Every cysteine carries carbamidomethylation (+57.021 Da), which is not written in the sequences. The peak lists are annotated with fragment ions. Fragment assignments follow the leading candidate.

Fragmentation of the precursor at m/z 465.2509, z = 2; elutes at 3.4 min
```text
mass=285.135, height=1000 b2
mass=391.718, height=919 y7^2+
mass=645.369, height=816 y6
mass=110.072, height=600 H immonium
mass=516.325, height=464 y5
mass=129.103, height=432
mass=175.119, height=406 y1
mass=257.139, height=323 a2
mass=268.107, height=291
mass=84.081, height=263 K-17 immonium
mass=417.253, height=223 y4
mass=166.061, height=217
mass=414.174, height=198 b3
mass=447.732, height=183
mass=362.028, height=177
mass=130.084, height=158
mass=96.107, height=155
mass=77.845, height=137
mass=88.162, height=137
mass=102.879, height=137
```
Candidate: FHEVGGKR [99%]
Elemental formula: C41H64N14O11; Theoretical neutral mass: 928.4879 Da; Mass error: -0.7 ppm; Explained intensity: 72%; Organism: Aspergillus brasiliensis; Neutral mass: 928.487 Da

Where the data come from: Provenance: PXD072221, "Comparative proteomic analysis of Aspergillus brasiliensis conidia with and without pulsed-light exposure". The sample originates from Aspergillus brasiliensis CBS 101740. Experimental condition: strain: CBS 101740; material: conidia; treatment: untreated control; dose: 0 J/cm2. Proteins were cut into peptides with trypsin. The data come from Q Exactive HF.